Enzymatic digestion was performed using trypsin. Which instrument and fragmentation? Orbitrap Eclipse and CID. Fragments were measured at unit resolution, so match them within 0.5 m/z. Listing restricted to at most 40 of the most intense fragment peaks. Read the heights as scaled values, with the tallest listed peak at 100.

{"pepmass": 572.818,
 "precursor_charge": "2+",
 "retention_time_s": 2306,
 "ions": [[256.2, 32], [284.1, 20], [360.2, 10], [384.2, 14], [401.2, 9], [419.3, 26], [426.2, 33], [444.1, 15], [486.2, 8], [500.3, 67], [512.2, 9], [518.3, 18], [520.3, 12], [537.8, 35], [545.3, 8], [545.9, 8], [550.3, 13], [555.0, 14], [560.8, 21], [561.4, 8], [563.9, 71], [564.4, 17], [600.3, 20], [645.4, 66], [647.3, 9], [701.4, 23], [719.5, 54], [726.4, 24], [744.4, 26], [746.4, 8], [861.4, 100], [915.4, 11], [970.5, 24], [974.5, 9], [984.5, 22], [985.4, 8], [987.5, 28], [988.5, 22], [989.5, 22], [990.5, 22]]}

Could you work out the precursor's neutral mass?
1143.621 Da, which is the difference m/z − 1.00728 multiplied by 2.

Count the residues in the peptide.
7 amino acid residues.

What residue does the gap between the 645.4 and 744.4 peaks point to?
Delta = 99.0; match: valine (V) (residue mass 99.1).

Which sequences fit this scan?
[TMTpro]-NPEVPER (very likely, 95%)

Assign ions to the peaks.
384.2 y3-17, 401.2 y3, 419.3 b1, 500.3 y4, 563.9 precursor-18^2+, 645.4 b3, 726.4 y6, 744.4 b4, 970.5 b6